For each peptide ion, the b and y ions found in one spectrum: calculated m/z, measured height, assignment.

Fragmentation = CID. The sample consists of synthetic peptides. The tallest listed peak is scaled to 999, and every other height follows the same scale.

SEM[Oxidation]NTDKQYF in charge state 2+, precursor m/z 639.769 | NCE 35
217.08 27 b2
329.15 410 y2
364.12 41 b3
457.21 68 y3
458.21 41 y7²⁺
475.70 178 b8²⁺
478.16 55 b4
531.73 164 y8²⁺
557.23 999 b9²⁺
579.21 96 b5
585.30 96 y4
596.25 27 y9²⁺
694.23 137 b6
700.33 110 y5
801.38 55 y6
822.33 150 b7
915.42 110 y7
950.39 835 b8
1062.46 55 y8
1113.45 329 b9

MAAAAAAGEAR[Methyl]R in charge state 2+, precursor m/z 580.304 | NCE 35
175.12 220 y1
203.08 110 b2
274.12 340 b3
337.19 30 y6²⁺
345.24 190 y2
416.20 709 b5
443.75 120 y9²⁺
479.26 280 y10²⁺
487.23 390 b6
493.25 100 b11²⁺
514.78 150 y11²⁺
545.32 130 y4
558.27 999 b7
602.34 200 y5
615.29 40 b8
673.37 250 y6
744.33 380 b9
815.37 190 b10
886.49 50 y9
957.52 50 y10
985.49 579 b11

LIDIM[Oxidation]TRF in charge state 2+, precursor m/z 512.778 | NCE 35
166.09 90 y1
227.18 230 b2
322.19 50 y2
342.20 120 b3
399.69 40 y6²⁺
423.24 90 y3
430.24 350 b7²⁺
455.29 50 b4
456.24 40 y7²⁺
570.27 180 y4
602.32 40 b5
683.35 110 y5
703.37 10 b6
798.38 999 y6
859.47 140 b7
911.47 20 y7

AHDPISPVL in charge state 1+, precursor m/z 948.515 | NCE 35
324.13 240 b3
328.22 240 y3
415.26 210 y4
421.18 20 b4
534.27 260 b5
621.30 689 b6
625.39 999 y6
718.35 40 b7
740.42 430 y7
817.42 989 b8
877.48 30 y8

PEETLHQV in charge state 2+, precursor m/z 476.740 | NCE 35
227.10 280 b2
246.14 100 y2
248.65 20 y4²⁺
354.17 90 b6²⁺
356.15 150 b3
363.69 40 y6²⁺
383.20 210 y3
418.20 999 b7²⁺
428.21 140 y7²⁺
457.19 60 b4
496.29 70 y4
570.28 60 b5
597.34 150 y5
707.34 400 b6
726.38 519 y6
835.39 30 b7
855.42 150 y7

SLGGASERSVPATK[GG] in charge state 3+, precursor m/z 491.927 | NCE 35
201.12 70 b2
261.16 20 y1
265.65 40 y4²⁺
362.20 10 y2
473.24 90 b6
530.29 170 y4
544.79 20 y9²⁺
580.31 30 y10²⁺
608.82 20 y11²⁺
637.33 999 y12²⁺
944.48 20 b10

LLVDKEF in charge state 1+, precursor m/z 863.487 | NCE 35
326.24 40 b3
423.22 110 y3
441.27 150 b4
538.25 140 y4
569.37 210 b5
637.32 110 y5
698.41 999 b6
750.40 20 y6

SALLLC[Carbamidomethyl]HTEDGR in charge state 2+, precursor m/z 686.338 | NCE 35
232.14 290 y2
272.16 200 b3
347.17 70 y3
357.66 90 y6²⁺
385.24 180 b4
437.68 50 y7²⁺
476.21 100 y4
494.22 110 y8²⁺
498.33 110 b5
550.76 320 y9²⁺
577.26 270 y5
607.30 370 y10²⁺
642.82 70 y11²⁺
658.36 80 b6
714.32 490 y6
795.42 130 b7
874.35 999 y7
896.47 90 b8
987.43 669 y8
1025.51 70 b9
1100.52 160 y9
1140.54 659 b10
1197.56 20 b11
1213.60 20 y10

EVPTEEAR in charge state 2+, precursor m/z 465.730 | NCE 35
229.12 70 b2
246.16 40 y2
351.67 999 y6²⁺
375.20 50 y3
504.24 10 y4
605.29 10 y5
702.34 240 y6

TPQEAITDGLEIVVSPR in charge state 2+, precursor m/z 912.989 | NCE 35
272.17 50 y2
327.17 10 b3
359.20 450 y3
456.21 90 b4
458.27 240 y4
527.25 200 b5
557.34 569 y5
640.33 300 b6
670.42 260 y6
741.38 80 b7
799.47 360 y7
813.94 90 y15²⁺
856.40 280 b8
862.46 100 y16²⁺
969.57 569 y9
1026.51 120 b10
1084.60 350 y10
1155.55 170 b11
1185.65 999 y11
1268.64 290 b12
1298.73 370 y12
1367.71 160 b13
1369.77 260 y13
1466.77 310 b14
1498.81 90 y14
1553.81 50 b15
1626.87 20 y15

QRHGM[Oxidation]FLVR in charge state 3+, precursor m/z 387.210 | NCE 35
175.12 437 y1
211.62 125 b3²⁺
240.13 187 b4²⁺
267.67 250 y4²⁺
274.19 500 y2
285.17 125 b2
313.65 375 b5²⁺
341.19 125 y5²⁺
369.70 437 y6²⁺
422.23 375 b3
438.23 687 y7²⁺
443.72 187 b7²⁺
479.25 125 b4
493.26 250 b8²⁺
516.28 312 y8²⁺
534.34 999 y4
738.40 62 y6